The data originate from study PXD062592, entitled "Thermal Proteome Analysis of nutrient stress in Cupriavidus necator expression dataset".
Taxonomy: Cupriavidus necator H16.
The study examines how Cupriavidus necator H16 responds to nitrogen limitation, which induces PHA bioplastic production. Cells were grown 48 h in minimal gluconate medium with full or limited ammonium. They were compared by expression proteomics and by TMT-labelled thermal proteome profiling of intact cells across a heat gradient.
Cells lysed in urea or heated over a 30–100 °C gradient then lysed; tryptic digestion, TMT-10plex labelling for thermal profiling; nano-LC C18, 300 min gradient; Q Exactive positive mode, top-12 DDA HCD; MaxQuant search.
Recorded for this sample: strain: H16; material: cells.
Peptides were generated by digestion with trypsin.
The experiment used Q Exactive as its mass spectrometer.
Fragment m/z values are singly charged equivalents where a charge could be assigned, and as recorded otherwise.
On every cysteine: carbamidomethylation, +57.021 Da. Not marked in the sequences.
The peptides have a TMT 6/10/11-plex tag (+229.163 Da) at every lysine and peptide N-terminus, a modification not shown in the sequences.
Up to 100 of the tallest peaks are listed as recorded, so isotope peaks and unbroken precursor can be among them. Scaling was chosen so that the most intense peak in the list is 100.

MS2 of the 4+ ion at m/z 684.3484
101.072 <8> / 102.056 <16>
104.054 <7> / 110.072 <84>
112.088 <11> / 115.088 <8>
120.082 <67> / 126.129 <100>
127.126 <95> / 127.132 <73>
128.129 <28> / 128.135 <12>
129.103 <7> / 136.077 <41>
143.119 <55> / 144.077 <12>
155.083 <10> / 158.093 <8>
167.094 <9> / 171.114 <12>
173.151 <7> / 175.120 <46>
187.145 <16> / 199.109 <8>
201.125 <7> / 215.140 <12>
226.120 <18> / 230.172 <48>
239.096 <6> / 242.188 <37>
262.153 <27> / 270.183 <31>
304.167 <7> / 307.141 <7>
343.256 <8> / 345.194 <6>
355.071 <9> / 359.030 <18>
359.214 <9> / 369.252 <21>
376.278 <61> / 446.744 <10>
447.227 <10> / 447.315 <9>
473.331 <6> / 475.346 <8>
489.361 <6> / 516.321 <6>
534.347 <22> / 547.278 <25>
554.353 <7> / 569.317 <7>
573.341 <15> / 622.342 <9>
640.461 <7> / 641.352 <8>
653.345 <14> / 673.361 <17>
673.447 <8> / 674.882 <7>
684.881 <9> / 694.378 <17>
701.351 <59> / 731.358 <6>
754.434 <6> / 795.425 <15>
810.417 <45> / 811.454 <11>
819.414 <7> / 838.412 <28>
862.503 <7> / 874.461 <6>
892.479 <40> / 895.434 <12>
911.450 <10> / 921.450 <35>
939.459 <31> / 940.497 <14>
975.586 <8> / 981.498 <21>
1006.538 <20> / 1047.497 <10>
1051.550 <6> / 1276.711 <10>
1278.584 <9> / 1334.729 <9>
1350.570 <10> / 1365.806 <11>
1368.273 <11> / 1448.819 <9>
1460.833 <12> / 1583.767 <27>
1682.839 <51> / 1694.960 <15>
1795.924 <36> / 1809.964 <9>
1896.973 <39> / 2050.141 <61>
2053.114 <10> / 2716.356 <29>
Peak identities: 102.056 imm E | 104.054 imm M | 110.072 imm H | 112.088 imm R-NH3 | 126.129 reporter | 127.126 reporter | 127.132 reporter | 128.129 reporter | 128.135 reporter | 136.077 imm Y | 158.093 y1-NH3 | 175.120 y1 | 230.172 intact tag | 359.214 b1 | 547.278 b3 | 653.345 y5 | 673.361 a5 | 701.351 b5 | 810.417 a6 | 838.412 b6 | 921.450 b7-H2O | 939.459 b7 | 981.498 y8 | 1460.833 b12-H2O | 1583.767 y13 | 1682.839 y14 | 1795.924 y15 | 1896.973 y16
Likeliest peptide: EMGPGHTIVTLLCDRGDLYMAR 99%
Elemental formula: C114[13C]4H193N32[15N]O35S3
Matched intensity: 49%
Bonds covered: 10 of 21
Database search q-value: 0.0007
Source protein: Cysteine synthase (cysK2, Q0KAG7)
Position in protein: 288-309
Measured neutral mass: 2733.364 Da